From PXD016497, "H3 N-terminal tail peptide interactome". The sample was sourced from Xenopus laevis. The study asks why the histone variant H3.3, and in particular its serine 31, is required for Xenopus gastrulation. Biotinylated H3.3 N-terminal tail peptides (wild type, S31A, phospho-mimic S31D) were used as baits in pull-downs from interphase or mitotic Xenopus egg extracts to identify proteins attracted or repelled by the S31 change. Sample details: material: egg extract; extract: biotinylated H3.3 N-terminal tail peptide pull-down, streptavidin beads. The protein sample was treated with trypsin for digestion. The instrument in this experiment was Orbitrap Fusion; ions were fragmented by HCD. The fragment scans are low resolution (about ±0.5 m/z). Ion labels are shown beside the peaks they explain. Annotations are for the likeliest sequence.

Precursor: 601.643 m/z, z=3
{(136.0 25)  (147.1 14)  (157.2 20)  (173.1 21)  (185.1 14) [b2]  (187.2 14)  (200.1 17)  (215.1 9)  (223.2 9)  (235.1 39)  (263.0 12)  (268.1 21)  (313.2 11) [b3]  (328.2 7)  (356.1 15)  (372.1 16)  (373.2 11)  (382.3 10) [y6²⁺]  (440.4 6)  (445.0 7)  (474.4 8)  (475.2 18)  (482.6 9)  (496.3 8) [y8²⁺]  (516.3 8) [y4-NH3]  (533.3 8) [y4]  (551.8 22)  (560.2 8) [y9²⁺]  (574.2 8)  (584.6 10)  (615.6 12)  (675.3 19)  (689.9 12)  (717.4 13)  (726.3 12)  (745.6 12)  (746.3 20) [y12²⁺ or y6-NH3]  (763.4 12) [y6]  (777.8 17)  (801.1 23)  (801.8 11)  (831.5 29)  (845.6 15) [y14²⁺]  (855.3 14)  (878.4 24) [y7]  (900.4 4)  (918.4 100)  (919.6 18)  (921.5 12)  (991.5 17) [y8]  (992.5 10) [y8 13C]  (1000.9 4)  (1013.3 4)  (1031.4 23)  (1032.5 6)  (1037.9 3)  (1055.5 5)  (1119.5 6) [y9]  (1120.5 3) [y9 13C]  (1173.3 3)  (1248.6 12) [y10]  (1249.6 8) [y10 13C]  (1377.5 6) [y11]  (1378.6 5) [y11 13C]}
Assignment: IAQLEEQLDTETKER
Reliability: 99%
PTMs: none; Chemical formula: C75H127N21O30; Theoretical neutral mass: 1801.9058 Da; Bond coverage: 10 of 14; Neutral mass: 1801.907 Da; Order taken from the database: T10-E11, T12-R15